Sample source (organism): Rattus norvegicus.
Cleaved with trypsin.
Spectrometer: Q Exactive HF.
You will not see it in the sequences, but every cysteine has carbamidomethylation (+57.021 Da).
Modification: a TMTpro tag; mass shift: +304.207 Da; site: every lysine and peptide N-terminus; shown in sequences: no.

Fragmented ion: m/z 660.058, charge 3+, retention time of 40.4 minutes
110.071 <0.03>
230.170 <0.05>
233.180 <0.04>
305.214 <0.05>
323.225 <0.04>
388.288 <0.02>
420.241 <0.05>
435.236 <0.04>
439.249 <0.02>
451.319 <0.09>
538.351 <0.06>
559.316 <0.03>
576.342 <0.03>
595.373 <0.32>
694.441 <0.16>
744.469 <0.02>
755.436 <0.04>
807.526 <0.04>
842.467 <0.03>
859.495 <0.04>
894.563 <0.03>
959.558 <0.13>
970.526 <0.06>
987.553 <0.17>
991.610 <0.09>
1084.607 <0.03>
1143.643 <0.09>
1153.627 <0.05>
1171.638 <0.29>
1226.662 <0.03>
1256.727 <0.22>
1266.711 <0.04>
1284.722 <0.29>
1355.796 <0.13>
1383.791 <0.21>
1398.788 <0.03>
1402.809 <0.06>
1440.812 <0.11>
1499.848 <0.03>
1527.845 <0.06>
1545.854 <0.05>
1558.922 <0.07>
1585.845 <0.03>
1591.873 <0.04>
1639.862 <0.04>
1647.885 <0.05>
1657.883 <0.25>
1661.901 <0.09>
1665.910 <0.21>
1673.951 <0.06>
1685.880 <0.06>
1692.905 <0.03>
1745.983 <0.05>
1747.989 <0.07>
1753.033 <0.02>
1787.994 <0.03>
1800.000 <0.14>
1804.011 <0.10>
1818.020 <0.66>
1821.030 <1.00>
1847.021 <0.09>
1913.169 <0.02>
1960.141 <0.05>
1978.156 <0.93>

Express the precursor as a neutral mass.
The calculation (m/z − 1.00728) × 3 returns 1977.152 Da.

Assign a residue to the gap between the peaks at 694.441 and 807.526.
The distance between the peaks is 113.085, which fits the residue mass of leucine or isoleucine (L/I), 113.084.

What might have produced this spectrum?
{"DRPVSQPSLVGSK": 0.99}

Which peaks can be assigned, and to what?
* 1978.156 = precursor
* 595.373 = y3
* 1171.638 = b8
* 1284.722 = b9
* 1256.727 = a9
* 1383.791 = b10
* 987.553 = b6
* 694.441 = y4
* 1355.796 = a10
* 959.558 = a6
* 1440.812 = b11
* 1143.643 = a8
* 991.610 = y7
* 451.319 = y1
* 1558.922 = y12
* 538.351 = y2
* 1527.845 = b12
* 970.526 = b6-NH3
* 1402.809 = y11
* 1153.627 = b8-H2O
* 305.214 = whole tag
* 420.241 = b1
* 807.526 = y5
* 1266.711 = b9-H2O
* 755.436 = b4-NH3
* 859.495 = b5
* 1499.848 = a12
* 1084.607 = b7
* 576.342 = b2
* 559.316 = b2-NH3
* 894.563 = y6
* 842.467 = b5-NH3

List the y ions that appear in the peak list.
y1, y2, y3, y4, y5, y6, y7, y11 and y12.